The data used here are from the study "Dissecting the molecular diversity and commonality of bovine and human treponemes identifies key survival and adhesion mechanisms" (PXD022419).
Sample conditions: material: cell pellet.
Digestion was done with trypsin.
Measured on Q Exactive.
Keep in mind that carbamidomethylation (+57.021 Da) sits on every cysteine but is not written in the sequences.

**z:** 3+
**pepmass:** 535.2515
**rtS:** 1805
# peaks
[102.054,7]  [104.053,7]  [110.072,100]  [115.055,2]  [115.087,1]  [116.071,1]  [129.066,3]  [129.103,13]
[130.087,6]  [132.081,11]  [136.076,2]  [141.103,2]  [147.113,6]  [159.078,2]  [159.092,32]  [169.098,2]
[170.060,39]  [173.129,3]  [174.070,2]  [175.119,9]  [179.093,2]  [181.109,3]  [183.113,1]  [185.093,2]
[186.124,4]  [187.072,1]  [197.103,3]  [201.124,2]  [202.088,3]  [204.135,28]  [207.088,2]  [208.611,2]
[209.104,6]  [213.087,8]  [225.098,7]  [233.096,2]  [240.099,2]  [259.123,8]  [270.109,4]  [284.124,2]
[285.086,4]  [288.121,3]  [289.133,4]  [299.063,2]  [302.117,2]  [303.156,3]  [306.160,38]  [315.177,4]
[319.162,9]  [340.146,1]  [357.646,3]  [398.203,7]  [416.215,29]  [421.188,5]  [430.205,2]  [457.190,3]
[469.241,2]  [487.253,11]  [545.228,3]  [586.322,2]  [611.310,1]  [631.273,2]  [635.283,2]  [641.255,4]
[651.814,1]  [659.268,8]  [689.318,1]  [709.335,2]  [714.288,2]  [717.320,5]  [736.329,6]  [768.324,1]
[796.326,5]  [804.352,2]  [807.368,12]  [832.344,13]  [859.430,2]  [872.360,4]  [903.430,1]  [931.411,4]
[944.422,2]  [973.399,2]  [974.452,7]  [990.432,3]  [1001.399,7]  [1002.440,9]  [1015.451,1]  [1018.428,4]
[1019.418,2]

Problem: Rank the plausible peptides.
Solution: WDGRTDTGEVAPDGK - confident

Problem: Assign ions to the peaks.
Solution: 102.054 is immonium E | 129.103 is y1-H2O | 130.087 is y1-NH3 | 147.113 is y1 | 159.092 is immonium W | 186.124 is y2-H2O | 204.135 is y2 | 208.611 is y4^2+ | 270.109 is internal PDG | 284.124 is internal APD | 288.121 is internal TGE | 302.117 is b2 | 315.177 is internal GRT | 319.162 is y3 | 357.646 is b6-NH3^2+ | 398.203 is y4-H2O | 416.215 is y4 | 430.205 is internal DGRT | 469.241 is y5-H2O | 487.253 is y5 | 586.322 is y6 | 651.814 is y13^2+ | 709.335 is y14^2+ | 714.288 is b6-NH3 | 872.360 is b8-NH3 | 990.432 is a9 | 1001.399 is b9-NH3 | 1018.428 is b9
Probable co-eluting peptide: HSTMMAHATVDDMR [z=3] - 175.119 is y1 | 225.098 is b2 | 306.160 is y2 | 421.188 is y3 | 457.190 is b4 | 635.283 is y5 | 659.268 is b6 | 736.329 is y6 | 796.326 is b7 | 807.368 is y7